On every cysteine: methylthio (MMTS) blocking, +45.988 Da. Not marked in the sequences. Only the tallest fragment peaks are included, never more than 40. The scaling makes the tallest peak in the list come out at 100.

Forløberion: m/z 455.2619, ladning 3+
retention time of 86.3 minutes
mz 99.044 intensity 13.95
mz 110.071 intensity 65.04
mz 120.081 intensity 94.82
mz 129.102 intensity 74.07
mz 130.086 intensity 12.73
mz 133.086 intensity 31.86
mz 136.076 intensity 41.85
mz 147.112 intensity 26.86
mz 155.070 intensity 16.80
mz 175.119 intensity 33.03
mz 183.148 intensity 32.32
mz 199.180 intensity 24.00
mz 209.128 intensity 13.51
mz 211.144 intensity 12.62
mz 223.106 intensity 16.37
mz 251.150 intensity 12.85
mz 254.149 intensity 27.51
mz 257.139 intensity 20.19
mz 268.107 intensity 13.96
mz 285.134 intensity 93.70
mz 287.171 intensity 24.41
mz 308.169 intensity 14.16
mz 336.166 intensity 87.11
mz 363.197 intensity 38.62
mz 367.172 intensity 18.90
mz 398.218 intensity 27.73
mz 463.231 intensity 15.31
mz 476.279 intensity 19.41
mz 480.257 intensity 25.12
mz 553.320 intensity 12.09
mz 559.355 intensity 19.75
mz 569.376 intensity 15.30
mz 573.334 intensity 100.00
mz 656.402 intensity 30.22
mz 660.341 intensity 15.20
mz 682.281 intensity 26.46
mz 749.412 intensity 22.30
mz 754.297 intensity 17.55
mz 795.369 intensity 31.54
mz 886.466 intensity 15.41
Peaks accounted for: 175.119 [y1], 363.197 [y3], 476.279 [y4], 573.334 [y5], 287.171 [y5 2+], 367.172 [b3], 480.257 [b4], 463.231 [b4-NH3], 660.341 [b6-H2O], 110.071 [immonium H]
Suggested sequence: QTHIPTIPISTR
Conf.: 0.99
Alternatives: none in contention
Modified residues: none
Calculated monoisotopic mass: 1362.7619 Da
Share of listed intensity explained: 28%
Measured neutral mass: 1362.764 Da
Order not shown by the fragments: Q1-H3, P5-I7, S10-T11

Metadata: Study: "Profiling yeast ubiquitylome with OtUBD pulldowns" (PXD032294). Organism of origin: Saccharomyces cerevisiae. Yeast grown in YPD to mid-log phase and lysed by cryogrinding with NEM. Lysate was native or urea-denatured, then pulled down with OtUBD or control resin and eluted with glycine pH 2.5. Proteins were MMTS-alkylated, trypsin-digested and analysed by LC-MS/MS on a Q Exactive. Recorded for this sample: material: whole cell lysate, affinity pulldown eluate; medium: YPD; time: mid-exponential phase. Protease used: trypsin. Analysis was carried out on Q Exactive.